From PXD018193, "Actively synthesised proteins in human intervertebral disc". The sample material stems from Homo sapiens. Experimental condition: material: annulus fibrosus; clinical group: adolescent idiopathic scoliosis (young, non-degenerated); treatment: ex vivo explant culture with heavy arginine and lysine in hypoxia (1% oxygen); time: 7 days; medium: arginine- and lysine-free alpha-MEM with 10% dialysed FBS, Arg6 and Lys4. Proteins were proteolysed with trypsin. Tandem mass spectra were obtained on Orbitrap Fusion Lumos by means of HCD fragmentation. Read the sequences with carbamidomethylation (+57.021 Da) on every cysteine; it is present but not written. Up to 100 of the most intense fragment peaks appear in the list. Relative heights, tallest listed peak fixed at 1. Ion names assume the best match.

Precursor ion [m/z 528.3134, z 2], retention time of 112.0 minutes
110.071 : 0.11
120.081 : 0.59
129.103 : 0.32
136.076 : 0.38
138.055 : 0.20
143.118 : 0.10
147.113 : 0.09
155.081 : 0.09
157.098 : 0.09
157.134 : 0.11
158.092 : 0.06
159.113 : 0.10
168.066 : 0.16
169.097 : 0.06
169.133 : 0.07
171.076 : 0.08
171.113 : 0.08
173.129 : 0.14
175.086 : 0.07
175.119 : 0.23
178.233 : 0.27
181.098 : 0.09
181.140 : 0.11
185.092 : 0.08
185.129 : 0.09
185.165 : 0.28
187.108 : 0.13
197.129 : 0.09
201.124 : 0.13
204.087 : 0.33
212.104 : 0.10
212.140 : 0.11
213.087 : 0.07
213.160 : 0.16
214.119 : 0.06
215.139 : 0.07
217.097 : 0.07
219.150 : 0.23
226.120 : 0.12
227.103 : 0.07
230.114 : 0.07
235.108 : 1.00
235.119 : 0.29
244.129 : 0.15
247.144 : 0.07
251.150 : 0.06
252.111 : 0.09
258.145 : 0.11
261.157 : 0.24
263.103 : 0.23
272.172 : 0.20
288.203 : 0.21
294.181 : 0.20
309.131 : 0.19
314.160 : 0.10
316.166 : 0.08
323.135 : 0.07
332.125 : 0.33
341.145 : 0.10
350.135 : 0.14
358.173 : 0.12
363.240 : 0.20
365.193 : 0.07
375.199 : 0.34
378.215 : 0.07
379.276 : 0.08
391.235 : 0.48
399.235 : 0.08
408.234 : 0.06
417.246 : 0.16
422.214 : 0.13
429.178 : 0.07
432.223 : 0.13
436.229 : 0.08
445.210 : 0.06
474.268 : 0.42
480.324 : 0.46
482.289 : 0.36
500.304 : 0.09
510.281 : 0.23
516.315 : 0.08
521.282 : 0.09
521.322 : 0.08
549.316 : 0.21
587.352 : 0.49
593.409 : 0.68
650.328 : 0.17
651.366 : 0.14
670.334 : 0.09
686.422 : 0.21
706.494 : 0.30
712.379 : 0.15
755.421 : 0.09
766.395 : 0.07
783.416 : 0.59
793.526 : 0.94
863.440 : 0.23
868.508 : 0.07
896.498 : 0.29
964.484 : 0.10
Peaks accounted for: imm(F) at 120.081 | y1 at 181.140 | a2 at 235.108 | b2 at 263.103 | y5-H2O++ at 288.203 | b3-H2O at 332.125 | b3 at 350.135 | y3 at 379.276 | b4-H2O at 445.210 | y4 at 480.324 | y5 at 593.409 | y6 at 706.494 | y7 at 793.526
Top hit: DFSLLTVVR(+6.02) (99%)
Mods: a heavy SILAC label on R9 | Molecular formula: C42[13C]6H80N12O14 | Theoretical neutral mass: 1054.6118 Da | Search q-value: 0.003 | From protein: Collagen alpha-2(XI) chain (COL11A2, P13942) | Taxon: Homo sapiens | Residues the ladder does not order: D1-F2